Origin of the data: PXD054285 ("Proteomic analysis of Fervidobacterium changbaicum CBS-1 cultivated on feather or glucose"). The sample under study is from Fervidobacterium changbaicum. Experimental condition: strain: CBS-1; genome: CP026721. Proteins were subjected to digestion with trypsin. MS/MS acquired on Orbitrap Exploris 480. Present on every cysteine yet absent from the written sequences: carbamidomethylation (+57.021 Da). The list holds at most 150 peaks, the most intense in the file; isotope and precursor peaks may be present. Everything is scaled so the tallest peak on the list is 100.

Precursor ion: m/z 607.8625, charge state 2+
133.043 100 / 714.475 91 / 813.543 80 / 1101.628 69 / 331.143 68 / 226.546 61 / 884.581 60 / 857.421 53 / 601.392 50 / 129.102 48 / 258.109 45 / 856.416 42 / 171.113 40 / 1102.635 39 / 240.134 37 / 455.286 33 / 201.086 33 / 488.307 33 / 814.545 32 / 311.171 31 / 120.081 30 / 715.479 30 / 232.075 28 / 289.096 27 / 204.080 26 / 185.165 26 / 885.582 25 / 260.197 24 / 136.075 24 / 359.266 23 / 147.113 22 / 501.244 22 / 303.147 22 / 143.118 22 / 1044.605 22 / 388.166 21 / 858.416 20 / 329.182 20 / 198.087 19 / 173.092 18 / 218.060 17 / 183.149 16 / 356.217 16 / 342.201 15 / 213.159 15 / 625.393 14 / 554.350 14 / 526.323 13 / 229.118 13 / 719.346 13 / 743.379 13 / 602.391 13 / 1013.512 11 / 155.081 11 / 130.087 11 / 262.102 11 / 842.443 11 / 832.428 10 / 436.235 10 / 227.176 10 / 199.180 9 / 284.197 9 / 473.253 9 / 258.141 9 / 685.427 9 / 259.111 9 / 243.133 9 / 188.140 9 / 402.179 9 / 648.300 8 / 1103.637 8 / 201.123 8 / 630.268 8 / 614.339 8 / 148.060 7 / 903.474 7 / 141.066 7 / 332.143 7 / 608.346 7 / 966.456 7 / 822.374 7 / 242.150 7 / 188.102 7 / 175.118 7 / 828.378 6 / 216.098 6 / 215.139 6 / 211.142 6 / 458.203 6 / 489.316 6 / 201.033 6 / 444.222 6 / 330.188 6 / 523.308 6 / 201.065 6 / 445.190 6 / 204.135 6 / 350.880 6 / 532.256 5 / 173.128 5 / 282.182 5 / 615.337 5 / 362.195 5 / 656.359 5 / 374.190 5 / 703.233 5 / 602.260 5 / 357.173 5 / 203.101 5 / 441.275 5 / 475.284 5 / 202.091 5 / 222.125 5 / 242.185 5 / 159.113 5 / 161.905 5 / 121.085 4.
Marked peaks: 147.113 -> y(1)+, 260.197 -> y(2)+, 359.266 -> y(3)+, 488.307 -> y(4)+, 601.392 -> y(5)+, 714.475 -> y(6)+, 813.543 -> y(7)+, 884.581 -> y(8)+, 1044.605 -> y(9)+, 1101.628 -> y(10)+, 171.113 -> b(2)+, 331.143 -> b(3)+, 402.179 -> b(4)+, 501.244 -> b(5)+, 614.339 -> b(6)+, 129.102 -> y(1)-H2O+, 130.087 -> y(1)-NH3+, 242.185 -> y(2)-H2O+, 143.118 -> a(2)+, 303.147 -> a(3)+, 473.253 -> a(5)+, 284.197 -> internal-AVI, 289.096 -> internal-GCA, 342.201 -> internal-IEV, 356.217 -> internal-IIE, 388.166 -> internal-GCAV, 455.286 -> internal-VIIE, 133.043 -> imm C(cam), 332.143 -> b(3)+ isotope, 602.391 -> y(5)+ isotope, 715.479 -> y(6)+ isotope, 814.545 -> y(7)+ isotope, 885.582 -> y(8)+ isotope, 1102.635 -> y(10)+ isotope, 1103.637 -> y(10)+ 2nd isotope
Top hit: IGCAVIIEVLK (confidence 0.99)
Calculated mass: 1213.7104 Da | Precursor mass error: +0.0 ppm | Bonds covered: 10 of 10 | From protein: M42 family peptidase (CBS1_07220, A0AAE5XCM4) | Taxon: Fervidobacterium changbaicum